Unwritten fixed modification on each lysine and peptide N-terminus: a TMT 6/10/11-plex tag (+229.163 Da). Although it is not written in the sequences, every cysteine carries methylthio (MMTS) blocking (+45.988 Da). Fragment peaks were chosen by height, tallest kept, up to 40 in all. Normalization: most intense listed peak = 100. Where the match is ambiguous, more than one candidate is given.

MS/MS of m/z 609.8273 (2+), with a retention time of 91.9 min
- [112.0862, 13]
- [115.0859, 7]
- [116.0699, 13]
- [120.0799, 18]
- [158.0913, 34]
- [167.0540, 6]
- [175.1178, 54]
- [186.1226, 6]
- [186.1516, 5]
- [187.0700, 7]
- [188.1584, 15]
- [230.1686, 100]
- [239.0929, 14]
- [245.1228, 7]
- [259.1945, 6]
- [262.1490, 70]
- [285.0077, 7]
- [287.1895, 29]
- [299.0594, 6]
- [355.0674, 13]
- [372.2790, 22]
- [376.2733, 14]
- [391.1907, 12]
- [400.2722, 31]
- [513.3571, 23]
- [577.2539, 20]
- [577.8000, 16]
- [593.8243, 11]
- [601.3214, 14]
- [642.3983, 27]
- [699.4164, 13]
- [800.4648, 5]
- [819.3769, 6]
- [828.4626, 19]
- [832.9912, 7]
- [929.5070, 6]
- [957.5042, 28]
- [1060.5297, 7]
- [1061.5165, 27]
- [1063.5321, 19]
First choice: AVELDAESR, probability 98%
Modified residues: only the fixed ones
Formula: C48[13C]4H88N13[15N]O19
Monoisotopic mass: 1217.6455 Da
Error: -4.4 ppm
Explained intensity: 61%
Bond coverage: 5 of 8
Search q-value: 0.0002
Order not shown by the fragments: A1-V2, E3-L4, D5-A6
Peak identities:
- immonium R-NH3, 112.0862
- y1-NH3+, 158.0913
- y1+, 175.1178
- int. DA, 187.0700
- cleaved tag, 230.1686
- y2-NH3+, 245.1228
- y2+, 262.1490
- a2+, 372.2790
- y3+, 391.1907
- b2+, 400.2722
- y5+, 577.2539
- b4+, 642.3983
- a6+, 800.4648
- y7+, 819.3769
- b6+, 828.4626
- a7+, 929.5070
- b7+, 957.5042

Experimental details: The study's record names Mus musculus and Rattus norvegicus. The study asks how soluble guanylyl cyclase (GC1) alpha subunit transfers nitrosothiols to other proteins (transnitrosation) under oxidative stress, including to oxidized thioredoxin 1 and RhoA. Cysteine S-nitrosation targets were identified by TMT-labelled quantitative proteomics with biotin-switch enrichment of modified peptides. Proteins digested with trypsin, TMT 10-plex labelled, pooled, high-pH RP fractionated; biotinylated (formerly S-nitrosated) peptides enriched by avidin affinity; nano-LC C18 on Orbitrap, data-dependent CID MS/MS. Protease: trypsin. Instrument: Q Exactive HF.